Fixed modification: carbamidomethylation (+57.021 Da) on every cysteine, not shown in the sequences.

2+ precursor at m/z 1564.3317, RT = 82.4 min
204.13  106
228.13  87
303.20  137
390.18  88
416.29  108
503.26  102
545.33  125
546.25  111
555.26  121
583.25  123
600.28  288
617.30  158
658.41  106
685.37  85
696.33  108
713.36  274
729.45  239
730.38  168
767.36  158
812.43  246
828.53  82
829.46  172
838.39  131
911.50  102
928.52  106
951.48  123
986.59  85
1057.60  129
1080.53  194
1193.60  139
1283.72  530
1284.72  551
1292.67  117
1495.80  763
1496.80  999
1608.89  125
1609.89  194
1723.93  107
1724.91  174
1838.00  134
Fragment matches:
- 204.13: y2
- 303.20: y3
- 416.29: y4
- 545.33: y5
- 658.41: y6
- 729.45: y7
- 986.59: y10
- 1283.72: y13
- 1495.80: y15
- 1608.89: y16
- 228.13: b2
- 617.30: b6
- 730.38: b7
- 829.46: b8
- 928.52: b9
- 600.28: b6-NH3
- 713.36: b7-NH3
- 812.43: b8-NH3
- 911.50: b9-NH3
- 390.18: GNFA internal
- 1284.72: y13 isotope
- 1496.80: y15 isotope
- 1609.89: y16 isotope
Sequence: NIGNFAIVVESFLDIPDPEASAVALEIVGK [very high]
Modifications: none | Chemical formula: C143H227N33O45 | Calculated mass: 3126.6489 Da | Backbone bonds with an ion: 15 of 29 | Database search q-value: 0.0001 | Observed mass: 3126.649 Da | Order not fixed by the main ion series: N1-I2, G3-A6, E10-D14, P16-D17, P18-A20, S21-V23, G29-K30

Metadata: The sample: organism: Metallosphaera javensis; material: whole cells; treatment: none (host monoculture). Proteins were cut into peptides with trypsin. Fragmentation was carried out by HCD, with Orbitrap Exploris 480 as the instrument.